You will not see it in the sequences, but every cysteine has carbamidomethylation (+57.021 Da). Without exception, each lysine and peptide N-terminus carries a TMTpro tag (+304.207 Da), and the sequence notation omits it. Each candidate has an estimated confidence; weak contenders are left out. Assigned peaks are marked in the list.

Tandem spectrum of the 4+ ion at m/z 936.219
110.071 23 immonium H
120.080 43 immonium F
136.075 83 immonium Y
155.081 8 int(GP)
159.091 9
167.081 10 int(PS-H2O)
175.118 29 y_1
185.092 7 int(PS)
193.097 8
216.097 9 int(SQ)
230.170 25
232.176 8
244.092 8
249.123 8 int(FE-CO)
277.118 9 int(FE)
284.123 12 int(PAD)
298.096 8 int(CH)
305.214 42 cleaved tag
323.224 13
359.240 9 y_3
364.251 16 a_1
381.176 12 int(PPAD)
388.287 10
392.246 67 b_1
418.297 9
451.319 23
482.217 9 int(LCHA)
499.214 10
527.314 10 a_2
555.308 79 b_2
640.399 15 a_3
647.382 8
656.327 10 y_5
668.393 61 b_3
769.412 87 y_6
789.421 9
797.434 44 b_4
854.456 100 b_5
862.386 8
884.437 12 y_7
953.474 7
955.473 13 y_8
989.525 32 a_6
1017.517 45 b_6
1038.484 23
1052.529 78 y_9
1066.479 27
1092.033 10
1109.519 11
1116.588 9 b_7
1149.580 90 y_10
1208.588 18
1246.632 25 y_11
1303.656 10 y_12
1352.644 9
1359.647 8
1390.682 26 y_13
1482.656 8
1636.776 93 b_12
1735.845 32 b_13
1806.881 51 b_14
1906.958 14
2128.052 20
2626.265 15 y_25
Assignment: SYIEGYVPSQADVAVFEAVSGPPPADLCHALR with a sodium ion in place of a proton (+21.982 Da) (unlocalised)
Posterior probability: 90%
Lower-ranked matches: nothing close
From protein: Elongation factor 1-beta (Eef1b, O70251); Location: 23-54; Measured neutral mass: 3740.847 Da

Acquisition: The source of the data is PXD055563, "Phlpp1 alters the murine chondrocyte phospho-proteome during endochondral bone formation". The material is from Mus musculus. Conditions of this sample: material: chondrocytes; extract: total protein (unenriched); fraction: 12. Protein digestion was performed with trypsin. Spectrometer: Orbitrap Fusion Lumos.